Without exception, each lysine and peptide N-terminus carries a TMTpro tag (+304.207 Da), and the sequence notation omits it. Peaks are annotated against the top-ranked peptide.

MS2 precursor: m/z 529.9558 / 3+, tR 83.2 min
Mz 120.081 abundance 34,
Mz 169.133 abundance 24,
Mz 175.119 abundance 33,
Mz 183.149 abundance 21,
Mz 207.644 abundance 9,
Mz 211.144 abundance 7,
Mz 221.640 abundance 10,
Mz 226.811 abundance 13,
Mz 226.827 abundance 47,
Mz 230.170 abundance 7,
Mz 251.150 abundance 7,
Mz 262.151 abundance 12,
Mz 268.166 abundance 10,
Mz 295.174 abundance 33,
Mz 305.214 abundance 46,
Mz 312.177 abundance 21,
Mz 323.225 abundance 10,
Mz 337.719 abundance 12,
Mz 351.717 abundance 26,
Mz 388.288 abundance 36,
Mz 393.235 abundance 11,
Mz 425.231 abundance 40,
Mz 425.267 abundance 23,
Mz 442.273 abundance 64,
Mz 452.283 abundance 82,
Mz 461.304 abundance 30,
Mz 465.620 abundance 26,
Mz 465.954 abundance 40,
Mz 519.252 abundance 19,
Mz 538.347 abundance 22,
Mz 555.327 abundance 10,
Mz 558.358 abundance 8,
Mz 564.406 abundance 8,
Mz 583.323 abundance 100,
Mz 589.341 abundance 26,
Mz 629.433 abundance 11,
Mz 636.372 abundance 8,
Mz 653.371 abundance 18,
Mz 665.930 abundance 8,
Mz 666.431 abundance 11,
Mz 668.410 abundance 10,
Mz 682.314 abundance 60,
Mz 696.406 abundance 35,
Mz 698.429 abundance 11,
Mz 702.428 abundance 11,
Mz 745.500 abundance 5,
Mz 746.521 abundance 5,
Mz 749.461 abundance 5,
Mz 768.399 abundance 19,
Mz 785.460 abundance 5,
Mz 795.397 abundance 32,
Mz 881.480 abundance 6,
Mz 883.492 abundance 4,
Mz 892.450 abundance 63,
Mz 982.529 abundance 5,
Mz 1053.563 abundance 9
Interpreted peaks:
ion	m/z
Imm-F	120.081
y(1)	175.119
y(2)	262.151
cleaved tag	305.214
b(1)	452.283
y(4)	519.252
a(2)	555.327
b(2)	583.323
a(3)	668.410
y(5)	682.314
b(3)	696.406
y(6)	795.397
y(7)	892.450
Candidate sequences: {"FMIPLYQESR": 0.99}
Mods: only the fixed ones; Calculated monoisotopic mass: 1586.8451 Da; Error: +0.3 ppm; Bonds covered: 8 of 9; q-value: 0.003; Protein match: Glycerol-3-phosphate dehydrogenase (glpD, Q6MR87); Position in protein: 104-113; Protein's organism: Bdellovibrio bacteriovorus; Measured neutral mass: 1586.846 Da; Order taken from the database: Q7-E8

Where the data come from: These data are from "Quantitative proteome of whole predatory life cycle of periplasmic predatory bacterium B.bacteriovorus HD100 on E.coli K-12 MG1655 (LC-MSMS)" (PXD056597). The specimen is from Bdellovibrio bacteriovorus HD100. Experimental condition: strain: HD100 and K-12 MG1655; material: cell pellet; genotype: wild type; medium: Ca/HEPES buffer. Proteolysis: trypsin. The experiment used Orbitrap Fusion Lumos as its mass spectrometer.